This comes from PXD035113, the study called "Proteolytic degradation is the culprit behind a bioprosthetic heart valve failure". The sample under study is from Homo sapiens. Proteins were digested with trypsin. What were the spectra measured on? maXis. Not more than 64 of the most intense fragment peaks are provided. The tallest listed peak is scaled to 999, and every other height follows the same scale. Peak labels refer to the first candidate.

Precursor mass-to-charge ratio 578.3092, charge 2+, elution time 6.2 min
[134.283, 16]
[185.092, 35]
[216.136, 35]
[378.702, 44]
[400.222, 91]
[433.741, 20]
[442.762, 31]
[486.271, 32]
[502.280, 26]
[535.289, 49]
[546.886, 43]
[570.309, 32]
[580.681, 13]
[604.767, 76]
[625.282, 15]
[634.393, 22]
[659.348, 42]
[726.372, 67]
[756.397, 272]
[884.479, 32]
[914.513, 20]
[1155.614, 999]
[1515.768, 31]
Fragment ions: 185.09: b2, 378.70: y8^2, 400.22: b4, 433.74: y9-H2O^2, 486.27: y10^2, 570.31: y6-H2O, 659.35: y7, 726.37: b8, 756.40: y8, 884.48: y9, 1155.61: parent
Best hit: SPSKPASAPASR
Chance of being right: 90%
Modifications: none
Molecular formula: C48H82N16O17
Mass error: -0.5 ppm
Intensity explained: 82%
Specificity: one end was not made by the enzyme